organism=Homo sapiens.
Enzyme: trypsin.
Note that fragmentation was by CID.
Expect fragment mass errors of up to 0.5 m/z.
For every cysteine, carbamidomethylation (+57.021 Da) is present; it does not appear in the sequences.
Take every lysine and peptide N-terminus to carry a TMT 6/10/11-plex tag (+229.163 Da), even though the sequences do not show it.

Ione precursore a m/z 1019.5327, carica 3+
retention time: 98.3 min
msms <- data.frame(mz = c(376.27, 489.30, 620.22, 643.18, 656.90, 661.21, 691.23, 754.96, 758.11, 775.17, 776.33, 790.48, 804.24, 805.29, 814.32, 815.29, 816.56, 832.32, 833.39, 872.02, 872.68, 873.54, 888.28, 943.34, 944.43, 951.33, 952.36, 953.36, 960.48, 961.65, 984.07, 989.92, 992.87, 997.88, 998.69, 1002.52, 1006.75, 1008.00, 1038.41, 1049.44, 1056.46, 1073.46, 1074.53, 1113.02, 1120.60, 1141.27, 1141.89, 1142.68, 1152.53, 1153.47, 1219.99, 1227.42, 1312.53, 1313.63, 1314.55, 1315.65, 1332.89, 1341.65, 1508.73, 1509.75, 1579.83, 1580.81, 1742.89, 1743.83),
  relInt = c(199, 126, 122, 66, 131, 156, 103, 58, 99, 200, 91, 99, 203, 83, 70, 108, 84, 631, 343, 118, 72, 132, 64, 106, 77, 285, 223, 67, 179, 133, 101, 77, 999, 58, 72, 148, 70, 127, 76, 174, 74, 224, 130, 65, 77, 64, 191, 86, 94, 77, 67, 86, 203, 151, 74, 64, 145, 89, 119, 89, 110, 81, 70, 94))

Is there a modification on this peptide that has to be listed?
The answer is no.

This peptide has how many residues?
23 amino acid residues.

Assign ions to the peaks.
- y_1, 376.27
- y_2, 489.30
- b_3, 620.22
- y_4-H2O, 643.18
- b_9++, 656.90
- y_4, 661.21
- b_4, 691.23
- b_11++, 754.96
- y_12++ or y_5, 775.17
- b_12++, 790.48
- b_5, 804.24
- b_5 M+1, 805.29
- y_6-H2O, 814.32
- y_6-NH3 or y_13-H2O++, 815.29
- y_6, 832.32
- y_6 M+1, 833.39
- b_13++, 872.02
- y_7-NH3, 943.34
- y_7-NH3 M+1, 944.43
- b_6, 951.33
- y_7, 960.48
- y_7 M+1, 961.65
- b_15++, 992.87
- b_7, 1038.41
- b_16++, 1049.44
- y_8-NH3, 1056.46
- y_8, 1073.46
- y_8 M+1, 1074.53
- b_17++, 1113.02
- b_18++, 1141.89
- b_8, 1152.53
- b_8 M+1, 1153.47
- b_20++, 1227.42
- b_9, 1312.53
- b_9 M+1, 1313.63
- b_22++, 1341.65
- b_11, 1508.73
- b_11 M+1, 1509.75
- b_12, 1579.83
- b_12 M+1, 1580.81
- b_13, 1742.89
- b_13 M+1, 1743.83

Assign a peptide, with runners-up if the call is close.
CMVALFSNCPVAYQILQGNGDLK
Assignment confidence: 0.99
Runners-up: none found

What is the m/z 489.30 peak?
The peak at m/z 489.30 is assigned to y_2, which represents the last 2 residues (LK), charge 1+.

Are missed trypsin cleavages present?
Missed cleavages: none.